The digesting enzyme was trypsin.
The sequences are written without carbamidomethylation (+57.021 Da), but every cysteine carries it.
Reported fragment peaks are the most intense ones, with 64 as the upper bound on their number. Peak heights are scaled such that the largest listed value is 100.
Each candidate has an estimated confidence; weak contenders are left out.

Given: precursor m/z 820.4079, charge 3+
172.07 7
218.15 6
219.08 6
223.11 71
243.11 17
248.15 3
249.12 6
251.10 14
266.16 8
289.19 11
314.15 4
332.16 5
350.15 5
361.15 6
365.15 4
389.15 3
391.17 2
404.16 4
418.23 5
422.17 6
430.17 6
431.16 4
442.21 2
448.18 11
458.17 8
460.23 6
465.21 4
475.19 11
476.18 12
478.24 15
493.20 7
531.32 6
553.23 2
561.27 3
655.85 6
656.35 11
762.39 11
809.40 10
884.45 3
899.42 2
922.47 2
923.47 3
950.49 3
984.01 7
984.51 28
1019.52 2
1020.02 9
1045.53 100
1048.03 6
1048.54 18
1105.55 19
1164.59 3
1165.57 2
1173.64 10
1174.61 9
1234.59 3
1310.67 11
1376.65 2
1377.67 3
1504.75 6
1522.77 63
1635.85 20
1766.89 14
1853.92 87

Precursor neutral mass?
2458.202 Da [(m/z − 1.00728) × 3].

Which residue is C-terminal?
The residue is lysine (K).

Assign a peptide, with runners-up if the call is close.
SYNGAISMLPDHKPCGTVLEAAK [confident, 99%]

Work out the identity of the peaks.
218.15 y2 +AK; 289.19 y3 +A; 418.23 y4 +E; 531.32 y5 +L; 266.16 y5++; 1045.53 y10; 1173.64 y11 +K; 1310.67 y12 +H; 655.85 y12++; 1522.77 y14 +PD; 1635.85 y15 +L; 1766.89 y16 +M; 1853.92 y17 +S; 984.01 y18++ +I; 1019.52 y19++ +A; 1048.03 y20++ +G; 251.10 b2 +SY; 365.15 b3 +N; 422.17 b4 +G; 493.20 b5 +A; 1504.75 y14-H2O; 404.16 b4-H2O; 475.19 b5-H2O; 476.18 b5-NH3; 223.11 a2; 465.21 a5; 219.08 int(SM); 243.11 int(NGA); 314.15 int(ISM-H2O); 332.16 int(ISM); 350.15 int(PDH); 478.24 int(PDHK)

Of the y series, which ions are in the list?
y2, y3, y4, y5, y10, y11, y12, y14, y15, y16, y17, y18, y19 and y20.

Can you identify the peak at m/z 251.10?
m/z 251.10 is b2: the first 2 residues (SY), charge 1+.